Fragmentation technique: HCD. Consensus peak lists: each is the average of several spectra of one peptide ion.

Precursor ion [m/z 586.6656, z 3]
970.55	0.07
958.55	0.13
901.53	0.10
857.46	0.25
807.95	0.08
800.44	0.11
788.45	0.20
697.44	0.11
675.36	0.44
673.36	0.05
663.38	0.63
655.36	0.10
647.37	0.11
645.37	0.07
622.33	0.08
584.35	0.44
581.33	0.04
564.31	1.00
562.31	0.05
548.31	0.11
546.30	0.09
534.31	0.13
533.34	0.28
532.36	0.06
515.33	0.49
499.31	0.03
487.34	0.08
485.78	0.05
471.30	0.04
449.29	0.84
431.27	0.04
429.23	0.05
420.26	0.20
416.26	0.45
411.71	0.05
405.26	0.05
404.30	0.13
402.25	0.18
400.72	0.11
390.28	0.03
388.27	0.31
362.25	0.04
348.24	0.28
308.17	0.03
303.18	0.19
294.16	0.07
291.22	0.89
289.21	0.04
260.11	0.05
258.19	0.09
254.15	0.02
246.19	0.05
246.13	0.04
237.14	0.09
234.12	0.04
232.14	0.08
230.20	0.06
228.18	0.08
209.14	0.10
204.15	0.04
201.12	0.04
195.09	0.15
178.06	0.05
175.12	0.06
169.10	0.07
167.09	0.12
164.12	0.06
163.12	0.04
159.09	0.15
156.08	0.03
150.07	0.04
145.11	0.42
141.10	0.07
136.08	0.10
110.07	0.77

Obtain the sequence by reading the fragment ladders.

The precursor sits at m/z 586.6656 with charge 3+, so the neutral mass is 1756.975 Da.

The y ladder begins at 19.018 (water plus a proton) and is read from the C-terminus:
y1 291.22: +272.20 = K(+144.10)
y2 348.24: +57.02 = G
y3 449.29: +101.05 = T
y4 564.31: +115.02 = D
y5 663.38: +99.07 = V
y6 800.44: +137.06 = H
y7 857.46: +57.02 = G
y8 970.55: +113.09 = L/I
Difference between MH+ and the last y ion: 787.43 = a gap, not read here

Here is the b series, read from the N-terminus and starting from a proton (1.007):
b1 232.14: +231.13 = S with the terminal +144.10
b2 303.18: +71.04 = A
b3 416.26: +113.08 = L/I
b4 515.33: +99.07 = V
b? 675.36: +160.03 = maybe C + G; order not shown
b? 788.45: +113.09 = L/I
b? 901.53: +113.08 = L/I
b? 958.55: +57.02 = G

That gives [iTRAQ4plex]-SALV[160.03]LLGHVDTGK[iTRAQ4plex]; these steps do not settle the rest. Mass does not tell L from I, so L stands for either.

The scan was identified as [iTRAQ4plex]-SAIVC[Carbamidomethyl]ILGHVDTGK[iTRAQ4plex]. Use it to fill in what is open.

160.03 = C[Carbamidomethyl] (calculated 160.031)
Peptide mass: 1756.975 Da (calculated).

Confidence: very strong
Matched peaks: {"y1": 291.22, "y2": 348.24, "y3": 449.29, "y4": 564.31, "y5": 663.38, "y6": 800.44, "y6++": 400.72, "y7": 857.46, "y7++": 429.23, "y8": 970.55, "y8++": 485.78, "y10++": 622.33, "b1": 232.14, "b2": 303.18, "b3": 416.26, "b4": 515.33, "b5": 675.36, "b6": 788.45, "b7": 901.53, "b8": 958.55, "b9++": 548.31, "b11++": 655.36, "y3-H2O": 431.27, "y4-H2O": 546.30, "y5-H2O": 645.37, "a1": 204.15, "a3": 388.27, "a4": 487.34, "a5": 647.37, "internal GH-CO": 167.09, "internal GH": 195.09, "internal HV-CO": 209.14, "internal HV": 237.14, "internal VC[Carbamidomethyl]": 260.11, "internal GHV": 294.16, "internal LGH": 308.17, "imm. H": 110.07, "whole tag": 145.11}